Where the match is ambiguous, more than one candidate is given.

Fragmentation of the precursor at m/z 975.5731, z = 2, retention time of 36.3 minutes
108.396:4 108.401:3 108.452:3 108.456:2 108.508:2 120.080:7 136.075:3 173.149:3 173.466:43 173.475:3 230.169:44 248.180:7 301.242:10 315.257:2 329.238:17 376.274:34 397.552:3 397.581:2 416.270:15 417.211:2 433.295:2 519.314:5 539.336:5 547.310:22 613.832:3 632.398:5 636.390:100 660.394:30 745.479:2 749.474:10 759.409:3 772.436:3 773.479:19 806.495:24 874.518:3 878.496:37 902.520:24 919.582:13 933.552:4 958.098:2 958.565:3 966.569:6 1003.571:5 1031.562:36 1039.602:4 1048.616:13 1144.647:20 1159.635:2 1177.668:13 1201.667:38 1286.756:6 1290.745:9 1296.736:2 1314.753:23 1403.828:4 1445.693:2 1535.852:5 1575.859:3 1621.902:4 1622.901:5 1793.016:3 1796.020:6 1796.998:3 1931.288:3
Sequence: [TMT6plex]-VSMLLEELGLPYK[TMT6plex] [0.99]
Chemical formula: C85[13C]8H154N16[15N]2O24S; Calculated mass: 1949.1313 Da; Precursor mass error: +0.2 ppm; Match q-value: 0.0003; Precursor neutral mass: 1949.132 Da; Stretches of unproven order: none
Matched peaks: [(136.075, "imm. Y"), (230.169, "intact tag"), (301.242, "a1"), (329.238, "b1"), (376.274, "y1"), (416.270, "b2"), (519.314, "a3"), (539.336, "y2"), (547.310, "b3"), (632.398, "a4"), (636.390, "y3"), (660.394, "b4"), (745.479, "a5"), (749.474, "y4"), (773.479, "b5"), (806.495, "y5"), (902.520, "b6"), (919.582, "y6"), (966.569, "p-H2O²⁺"), (1003.571, "a7"), (1031.562, "b7"), (1048.616, "y7"), (1144.647, "b8"), (1177.668, "y8"), (1201.667, "b9"), (1286.756, "a10"), (1290.745, "y9"), (1296.736, "b10-H2O"), (1314.753, "b10"), (1403.828, "y10"), (1621.902, "y12"), (1622.901, "y12 isotope")]

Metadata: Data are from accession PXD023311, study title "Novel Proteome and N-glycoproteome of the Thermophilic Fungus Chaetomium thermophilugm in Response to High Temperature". Biological source: Thermochaetoides thermophila. Recorded for this sample: strain: CGMCC 3.17990; material: mycelium; medium: CCM medium; time: 3 days growth; temperature: 30, 50 and 55 °C mixed in one TMT set; fraction: 18. Proteins were proteolysed with trypsin. Spectra from Q Exactive Plus, fragmentation method HCD.